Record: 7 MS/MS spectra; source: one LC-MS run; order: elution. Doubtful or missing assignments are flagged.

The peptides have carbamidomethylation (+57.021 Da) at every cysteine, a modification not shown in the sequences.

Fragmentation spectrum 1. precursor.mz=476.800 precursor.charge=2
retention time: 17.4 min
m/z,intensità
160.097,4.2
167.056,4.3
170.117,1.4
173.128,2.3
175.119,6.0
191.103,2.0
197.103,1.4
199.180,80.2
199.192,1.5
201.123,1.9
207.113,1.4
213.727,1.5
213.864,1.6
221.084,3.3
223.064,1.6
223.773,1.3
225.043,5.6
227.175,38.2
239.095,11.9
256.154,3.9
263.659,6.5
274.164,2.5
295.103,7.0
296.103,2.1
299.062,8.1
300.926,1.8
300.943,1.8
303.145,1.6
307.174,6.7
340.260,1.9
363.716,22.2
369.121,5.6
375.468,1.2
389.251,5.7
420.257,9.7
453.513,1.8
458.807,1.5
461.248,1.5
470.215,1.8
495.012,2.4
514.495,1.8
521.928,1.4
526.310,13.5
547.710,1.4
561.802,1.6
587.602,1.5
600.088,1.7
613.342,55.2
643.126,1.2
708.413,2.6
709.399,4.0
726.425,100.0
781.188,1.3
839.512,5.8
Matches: {"LIISHK(hib)R": "90%"}
Mods: hydroxyisobutyrylation on K6
Formula: C43H77N13O11
Share of listed intensity explained: 77%
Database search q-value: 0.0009
Residues the ladder does not order: none
Fragment annotation:
| m/z | ion |
|---|---|
| 175.119 | y1 |
| 389.251 | y2 |
| 526.310 | y3 |
| 613.342 | y4 |
| 307.174 | y4^2+ |
| 726.425 | y5 |
| 363.716 | y5^2+ |
| 839.512 | y6 |
| 420.257 | y6^2+ |
| 227.175 | b2 |
| 340.260 | b3 |
| 708.413 | y5-H2O |
| 709.399 | y5-NH3 |
| 199.180 | a2 |
| 173.128 | internal-IS-CO |
| 201.123 | internal-IS |

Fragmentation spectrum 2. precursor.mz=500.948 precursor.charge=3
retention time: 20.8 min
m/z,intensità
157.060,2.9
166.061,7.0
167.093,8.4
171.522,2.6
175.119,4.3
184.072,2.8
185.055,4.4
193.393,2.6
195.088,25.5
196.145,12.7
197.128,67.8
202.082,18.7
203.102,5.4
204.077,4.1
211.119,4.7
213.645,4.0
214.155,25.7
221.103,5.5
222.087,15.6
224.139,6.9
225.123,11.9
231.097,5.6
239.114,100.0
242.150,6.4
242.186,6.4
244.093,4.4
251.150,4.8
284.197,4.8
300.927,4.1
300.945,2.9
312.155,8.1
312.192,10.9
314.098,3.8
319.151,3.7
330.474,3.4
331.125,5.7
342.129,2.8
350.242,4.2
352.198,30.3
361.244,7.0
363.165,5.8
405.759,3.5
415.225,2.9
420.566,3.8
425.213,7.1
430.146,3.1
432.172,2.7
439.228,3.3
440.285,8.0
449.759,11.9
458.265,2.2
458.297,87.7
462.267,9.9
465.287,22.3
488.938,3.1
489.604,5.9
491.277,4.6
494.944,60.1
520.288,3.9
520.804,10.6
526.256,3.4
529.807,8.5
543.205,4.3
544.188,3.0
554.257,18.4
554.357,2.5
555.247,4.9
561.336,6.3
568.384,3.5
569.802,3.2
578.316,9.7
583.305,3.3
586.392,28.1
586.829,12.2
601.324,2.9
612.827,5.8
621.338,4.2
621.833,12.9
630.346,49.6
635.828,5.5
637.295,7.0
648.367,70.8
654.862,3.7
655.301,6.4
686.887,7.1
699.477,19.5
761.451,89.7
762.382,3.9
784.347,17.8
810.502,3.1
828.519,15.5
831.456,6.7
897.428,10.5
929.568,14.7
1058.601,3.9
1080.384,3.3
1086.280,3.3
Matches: {"QLSNETELKPK(hib)K": "85%", "another sequence or form": "15%"}
Mods: hydroxyisobutyrylation on K11
Formula: C65H113N17O23
Share of listed intensity explained: 49%
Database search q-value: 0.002
Residues the ladder does not order: K11-K12
Fragment annotation:
| m/z | ion |
|---|---|
| 361.244 | y2 |
| 458.297 | y3 |
| 586.392 | y4 |
| 699.477 | y5 |
| 350.242 | y5^2+ |
| 828.519 | y6 |
| 929.568 | y7 |
| 465.287 | y7^2+ |
| 1058.601 | y8 |
| 529.807 | y8^2+ |
| 586.829 | y9^2+ |
| 630.346 | y10^2+ |
| 420.566 | y10^3+ |
| 686.887 | y11^2+ |
| 242.150 | b2 |
| 440.285 | y3-H2O |
| 568.384 | y4-H2O |
| 810.502 | y6-H2O |
| 405.759 | y6-H2O^2+ |
| 520.804 | y8-H2O^2+ |
| 578.316 | y9-NH3^2+ |
| 621.338 | y10-H2O^2+ |
| 621.833 | y10-NH3^2+ |
| 224.139 | b2-H2O |
| 225.123 | b2-NH3 |
| 312.155 | b3-NH3 |
| 425.213 | b4-H2O |
| 554.257 | b5-H2O |
| 655.301 | b6-H2O |
| 784.347 | b7-H2O |
| 897.428 | b8-H2O |
| 214.155 | a2 |
| 494.944 | precursor-H2O^3+ |
| 184.072 | internal-SN-H2O |
| 202.082 | internal-SN |
| 203.102 | internal-ET-CO |
| 231.097 | internal-ET |
| 242.186 | internal-LK |
| 244.093 | internal-NE |
| 284.197 | internal-PK(hib)-CO |
| 312.192 | internal-PK(hib) |
| 331.125 | internal-SNE |
| 432.172 | internal-SNET |

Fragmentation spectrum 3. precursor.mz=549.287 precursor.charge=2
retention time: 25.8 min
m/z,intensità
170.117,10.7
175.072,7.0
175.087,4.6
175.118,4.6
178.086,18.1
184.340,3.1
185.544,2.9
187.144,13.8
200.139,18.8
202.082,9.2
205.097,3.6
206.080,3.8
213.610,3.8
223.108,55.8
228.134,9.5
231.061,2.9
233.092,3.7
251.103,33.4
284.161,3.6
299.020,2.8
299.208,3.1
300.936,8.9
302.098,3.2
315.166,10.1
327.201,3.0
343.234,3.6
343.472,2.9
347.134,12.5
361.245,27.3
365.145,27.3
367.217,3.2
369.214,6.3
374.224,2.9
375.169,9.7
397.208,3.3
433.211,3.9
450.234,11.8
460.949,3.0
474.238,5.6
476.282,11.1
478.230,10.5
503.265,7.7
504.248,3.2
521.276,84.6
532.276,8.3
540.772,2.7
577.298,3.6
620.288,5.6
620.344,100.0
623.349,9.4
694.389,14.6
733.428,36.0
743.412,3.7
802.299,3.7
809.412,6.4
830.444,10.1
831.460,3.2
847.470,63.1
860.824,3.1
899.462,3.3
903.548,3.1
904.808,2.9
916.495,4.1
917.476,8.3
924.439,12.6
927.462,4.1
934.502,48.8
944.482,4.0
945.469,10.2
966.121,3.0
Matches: {"YSNLVCK(hib)K": "85%", "another sequence or form": "15%"}
Mods: hydroxyisobutyrylation on K7
Formula: C48H80N12O15S
Share of listed intensity explained: 73%
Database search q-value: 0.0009
Residues the ladder does not order: K7-K8
Fragment annotation:
| m/z | ion |
|---|---|
| 361.245 | y2 |
| 521.276 | y3 |
| 620.344 | y4 |
| 733.428 | y5 |
| 367.217 | y5^2+ |
| 847.470 | y6 |
| 934.502 | y7 |
| 251.103 | b2 |
| 365.145 | b3 |
| 478.230 | b4 |
| 577.298 | b5 |
| 343.234 | y2-H2O |
| 503.265 | y3-H2O |
| 504.248 | y3-NH3 |
| 830.444 | y6-NH3 |
| 916.495 | y7-H2O |
| 917.476 | y7-NH3 |
| 233.092 | b2-H2O |
| 347.134 | b3-H2O |
| 223.108 | a2 |
| 450.234 | a4 |
| 540.772 | precursor-NH3^2+ |
| 200.139 | internal-NL-CO |
| 202.082 | internal-SN |
| 228.134 | internal-NL |
| 315.166 | internal-SNL |
| 327.201 | internal-NLV |
| 375.169 | internal-CK(hib) |
| 474.238 | internal-VCK(hib) |

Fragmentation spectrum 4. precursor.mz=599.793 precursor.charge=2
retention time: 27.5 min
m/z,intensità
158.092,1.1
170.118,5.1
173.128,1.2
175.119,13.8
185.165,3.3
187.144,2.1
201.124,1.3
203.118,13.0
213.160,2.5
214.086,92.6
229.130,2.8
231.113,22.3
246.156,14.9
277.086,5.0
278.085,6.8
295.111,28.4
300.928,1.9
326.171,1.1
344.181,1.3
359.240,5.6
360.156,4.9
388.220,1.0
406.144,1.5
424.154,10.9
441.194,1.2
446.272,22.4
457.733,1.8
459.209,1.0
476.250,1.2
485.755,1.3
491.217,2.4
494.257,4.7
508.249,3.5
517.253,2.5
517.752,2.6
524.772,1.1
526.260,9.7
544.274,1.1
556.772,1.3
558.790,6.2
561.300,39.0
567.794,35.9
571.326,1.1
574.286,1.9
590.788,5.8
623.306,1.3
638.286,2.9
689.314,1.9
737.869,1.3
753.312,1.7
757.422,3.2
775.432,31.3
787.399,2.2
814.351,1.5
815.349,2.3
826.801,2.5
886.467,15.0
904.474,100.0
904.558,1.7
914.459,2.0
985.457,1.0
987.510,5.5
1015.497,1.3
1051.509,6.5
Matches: {"FM(ox)EK(hib)DSIAR": "90%"}
Mods: oxidation on M2 and hydroxyisobutyrylation on K4
Formula: C51H83N13O18S
Share of listed intensity explained: 72%
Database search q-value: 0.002
Residues the ladder does not order: none
Fragment annotation:
| m/z | ion |
|---|---|
| 175.119 | y1 |
| 246.156 | y2 |
| 359.240 | y3 |
| 446.272 | y4 |
| 561.300 | y5 |
| 775.432 | y6 |
| 388.220 | y6^2+ |
| 904.474 | y7 |
| 1051.509 | y8 |
| 526.260 | y8^2+ |
| 295.111 | b2 |
| 424.154 | b3 |
| 638.286 | b4 |
| 753.312 | b5 |
| 158.092 | y1-NH3 |
| 229.130 | y2-NH3 |
| 544.274 | y5-NH3 |
| 757.422 | y6-H2O |
| 886.467 | y7-H2O |
| 987.510 | y8-CH4SO |
| 494.257 | y8-CH4SO^2+ |
| 517.253 | y8-H2O^2+ |
| 231.113 | b2-CH4SO |
| 360.156 | b3-CH4SO |
| 406.144 | b3-H2O |
| 574.286 | b4-CH4SO |
| 689.314 | b5-CH4SO |
| 567.794 | precursor-CH4SO^2+ |
| 590.788 | precursor-H2O^2+ |
| 173.128 | internal-SI-CO |
| 201.124 | internal-SI |
| 277.086 | internal-M(ox)E |
| 326.171 | internal-EK(hib)-H2O |
| 344.181 | internal-EK(hib) |
| 459.209 | internal-EK(hib)D |
| 491.217 | internal-M(ox)EK(hib) |
| 517.752 | y8-H2O^2+ M+1 |

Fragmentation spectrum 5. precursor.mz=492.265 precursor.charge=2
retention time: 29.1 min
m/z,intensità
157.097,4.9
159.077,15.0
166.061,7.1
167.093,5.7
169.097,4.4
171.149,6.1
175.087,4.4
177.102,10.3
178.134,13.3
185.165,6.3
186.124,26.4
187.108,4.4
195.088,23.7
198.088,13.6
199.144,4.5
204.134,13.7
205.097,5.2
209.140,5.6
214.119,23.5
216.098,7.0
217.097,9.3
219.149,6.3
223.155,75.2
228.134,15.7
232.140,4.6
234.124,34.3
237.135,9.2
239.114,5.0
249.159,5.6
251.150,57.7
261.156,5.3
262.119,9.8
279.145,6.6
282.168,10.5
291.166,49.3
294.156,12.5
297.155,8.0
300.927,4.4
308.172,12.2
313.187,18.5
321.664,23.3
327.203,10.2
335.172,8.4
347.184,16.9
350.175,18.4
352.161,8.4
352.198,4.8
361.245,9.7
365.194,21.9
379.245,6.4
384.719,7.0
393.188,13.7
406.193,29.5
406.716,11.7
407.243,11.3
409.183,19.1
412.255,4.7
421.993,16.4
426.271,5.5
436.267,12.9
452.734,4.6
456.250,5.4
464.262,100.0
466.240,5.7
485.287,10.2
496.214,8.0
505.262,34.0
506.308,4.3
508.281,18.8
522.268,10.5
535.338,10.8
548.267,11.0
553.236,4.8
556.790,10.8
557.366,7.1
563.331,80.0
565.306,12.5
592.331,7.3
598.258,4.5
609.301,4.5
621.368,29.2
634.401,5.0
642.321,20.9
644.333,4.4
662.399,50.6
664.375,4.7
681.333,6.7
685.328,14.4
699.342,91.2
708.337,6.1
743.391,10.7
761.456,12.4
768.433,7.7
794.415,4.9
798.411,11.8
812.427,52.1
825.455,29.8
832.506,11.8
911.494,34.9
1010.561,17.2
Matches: {"ASGFLM(ox)K(hib)K": "40%", "another sequence or form": "60%"}
Fragment annotation:
| m/z | ion |
|---|---|
| 361.245 | y2 |
| 508.281 | y3 |
| 621.368 | y4 |
| 768.433 | y5 |
| 384.719 | y5^2+ |
| 825.455 | y6 |
| 159.077 | b2 |
| 216.098 | b3 |
| 557.366 | y4-CH4SO |
| 761.456 | y6-CH4SO |
| 198.088 | b3-H2O |

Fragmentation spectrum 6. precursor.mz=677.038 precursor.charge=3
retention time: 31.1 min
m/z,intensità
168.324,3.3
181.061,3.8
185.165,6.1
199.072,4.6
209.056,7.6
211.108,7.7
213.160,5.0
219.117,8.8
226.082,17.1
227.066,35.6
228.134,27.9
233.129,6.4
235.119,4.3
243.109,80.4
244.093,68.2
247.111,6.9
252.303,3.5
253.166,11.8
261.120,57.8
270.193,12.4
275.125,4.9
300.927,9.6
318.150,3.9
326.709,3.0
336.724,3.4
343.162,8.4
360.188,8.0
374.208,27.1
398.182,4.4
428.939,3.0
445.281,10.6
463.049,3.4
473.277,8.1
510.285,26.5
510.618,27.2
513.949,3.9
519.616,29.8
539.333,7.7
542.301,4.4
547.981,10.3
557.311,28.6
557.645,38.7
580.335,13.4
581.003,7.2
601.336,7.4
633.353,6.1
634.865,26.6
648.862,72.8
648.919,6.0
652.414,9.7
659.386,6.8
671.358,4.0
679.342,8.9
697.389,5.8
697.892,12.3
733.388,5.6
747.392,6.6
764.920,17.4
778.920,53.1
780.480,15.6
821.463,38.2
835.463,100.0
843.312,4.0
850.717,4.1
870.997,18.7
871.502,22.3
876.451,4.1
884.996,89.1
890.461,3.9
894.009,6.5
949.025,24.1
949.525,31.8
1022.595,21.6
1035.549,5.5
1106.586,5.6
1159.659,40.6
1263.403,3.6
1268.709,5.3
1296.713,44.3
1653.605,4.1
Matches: {"IRPATLQIEHHPYLVQN": "99%"}
Mods: none
Formula: C92H145N27O25
Share of listed intensity explained: 62%
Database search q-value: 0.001
Residues the ladder does not order: I1-R2, P3-T5, I8-E9
Fragment annotation:
| m/z | ion |
|---|---|
| 261.120 | y2 |
| 360.188 | y3 |
| 473.277 | y4 |
| 733.388 | y6 |
| 270.193 | b2 |
| 539.333 | b5 |
| 652.414 | b6 |
| 326.709 | b6^2+ |
| 780.480 | b7 |
| 1022.595 | b9 |
| 1159.659 | b10 |
| 580.335 | b10^2+ |
| 1296.713 | b11 |
| 648.862 | b11^2+ |
| 697.389 | b12^2+ |
| 778.920 | b13^2+ |
| 835.463 | b14^2+ |
| 884.996 | b15^2+ |
| 949.025 | b16^2+ |
| 243.109 | y2-H2O |
| 244.093 | y2-NH3 |
| 343.162 | y3-NH3 |
| 253.166 | b2-NH3 |
| 671.358 | precursor-NH3^3+ |
| 185.165 | internal-LV-CO |
| 213.160 | internal-LV |
| 228.134 | internal-VQ |
| 235.119 | internal-HP |
| 275.125 | internal-HH |
| 374.208 | internal-PYL |
| 398.182 | internal-HPY |
| 601.336 | internal-PYLVQ |
| 949.525 | b16^2+ M+1 |

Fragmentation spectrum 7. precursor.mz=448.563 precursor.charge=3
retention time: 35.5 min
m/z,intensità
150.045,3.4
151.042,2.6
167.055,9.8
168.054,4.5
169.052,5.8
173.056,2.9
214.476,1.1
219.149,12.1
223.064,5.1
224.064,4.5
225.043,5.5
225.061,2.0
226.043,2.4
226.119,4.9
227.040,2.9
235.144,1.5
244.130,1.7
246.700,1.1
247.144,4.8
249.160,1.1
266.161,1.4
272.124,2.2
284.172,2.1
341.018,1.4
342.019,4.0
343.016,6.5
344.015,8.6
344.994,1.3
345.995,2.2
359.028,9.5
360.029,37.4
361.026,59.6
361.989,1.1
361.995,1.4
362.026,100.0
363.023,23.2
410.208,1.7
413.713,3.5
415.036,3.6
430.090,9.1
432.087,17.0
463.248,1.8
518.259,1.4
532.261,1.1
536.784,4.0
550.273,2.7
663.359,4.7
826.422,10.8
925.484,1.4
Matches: {"N(deam)GVFVYIEHHK": "90%"}
Mods: deamidation on N1
Formula: C63H90N16O17
Share of listed intensity explained: 10%
Residues the ladder does not order: N1-G2, E8-H9, H10-K11
Fragment annotation:
| m/z | ion |
|---|---|
| 284.172 | y2 |
| 550.273 | y4 |
| 663.359 | y5 |
| 826.422 | y6 |
| 413.713 | y6^2+ |
| 925.484 | y7 |
| 463.248 | y7^2+ |
| 536.784 | y8^2+ |
| 173.056 | b2 |
| 272.124 | b3 |
| 518.259 | b5 |
| 266.161 | y2-H2O |
| 532.261 | y4-H2O |
| 244.130 | a3 |

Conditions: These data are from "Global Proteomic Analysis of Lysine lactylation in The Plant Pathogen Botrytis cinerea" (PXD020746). Recorded for this sample: organism: Botrytis cinerea; strain: B05.10; material: mycelium; genotype: wild type; medium: YEPD; extract: anti-lactyllysine enriched tryptic peptides. Cleavage enzyme: trypsin. Note that the data were acquired on Q Exactive HF with HCD fragmentation.